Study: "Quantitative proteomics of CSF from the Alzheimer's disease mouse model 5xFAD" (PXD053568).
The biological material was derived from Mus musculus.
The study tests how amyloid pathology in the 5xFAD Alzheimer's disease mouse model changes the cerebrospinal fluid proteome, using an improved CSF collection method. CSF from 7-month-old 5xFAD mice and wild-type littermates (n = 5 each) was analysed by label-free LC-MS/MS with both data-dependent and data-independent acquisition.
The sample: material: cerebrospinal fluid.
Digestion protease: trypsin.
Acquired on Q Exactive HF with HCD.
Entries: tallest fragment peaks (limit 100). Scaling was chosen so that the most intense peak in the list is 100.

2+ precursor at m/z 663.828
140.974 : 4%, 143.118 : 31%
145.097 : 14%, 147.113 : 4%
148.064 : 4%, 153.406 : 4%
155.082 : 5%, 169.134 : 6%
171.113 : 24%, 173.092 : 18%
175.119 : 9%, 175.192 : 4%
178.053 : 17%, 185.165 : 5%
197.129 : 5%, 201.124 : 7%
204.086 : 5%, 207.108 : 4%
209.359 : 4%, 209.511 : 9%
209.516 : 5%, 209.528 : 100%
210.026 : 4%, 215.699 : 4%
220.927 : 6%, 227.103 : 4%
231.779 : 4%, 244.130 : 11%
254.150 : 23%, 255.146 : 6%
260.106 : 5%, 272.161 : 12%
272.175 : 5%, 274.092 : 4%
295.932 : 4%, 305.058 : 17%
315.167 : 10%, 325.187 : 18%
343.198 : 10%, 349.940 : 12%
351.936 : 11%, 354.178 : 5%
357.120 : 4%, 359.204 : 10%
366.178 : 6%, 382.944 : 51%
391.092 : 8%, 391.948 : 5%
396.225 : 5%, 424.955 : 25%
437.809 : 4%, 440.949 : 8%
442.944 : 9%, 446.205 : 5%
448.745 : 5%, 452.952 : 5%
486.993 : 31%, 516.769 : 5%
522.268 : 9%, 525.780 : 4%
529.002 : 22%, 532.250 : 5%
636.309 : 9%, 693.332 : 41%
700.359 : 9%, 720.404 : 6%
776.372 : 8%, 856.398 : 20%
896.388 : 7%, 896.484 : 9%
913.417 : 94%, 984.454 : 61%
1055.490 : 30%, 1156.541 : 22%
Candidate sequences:
1. AVTAAGYGNYSPR [0.99]
Elemental formula: C58H87N17O19
Monoisotopic mass: 1325.6364 Da
Organism: Mus musculus
Measured neutral mass: 1325.641 Da
What each peak is: 175.12 -> y_1 | 272.18 -> y_2 | 359.20 -> y_3 | 522.27 -> y_4 | 636.31 -> y_5 | 693.33 -> y_6 | 856.40 -> y_7 | 913.42 -> y_8 | 984.45 -> y_9 | 1156.54 -> y_11 | 171.11 -> b_2 | 272.16 -> b_3 | 343.20 -> b_4 | 1055.49 -> b_11 | 255.15 -> y_2-NH3 | 896.39 -> y_8-NH3 | 254.15 -> b_3-H2O | 325.19 -> b_4-H2O | 396.23 -> b_5-H2O | 143.12 -> a_2 | 145.10 -> int(TA-CO) | 155.08 -> int(TA-H2O) | 173.09 -> int(TA) | 201.12 -> int(VT) | 244.13 -> int(TAA)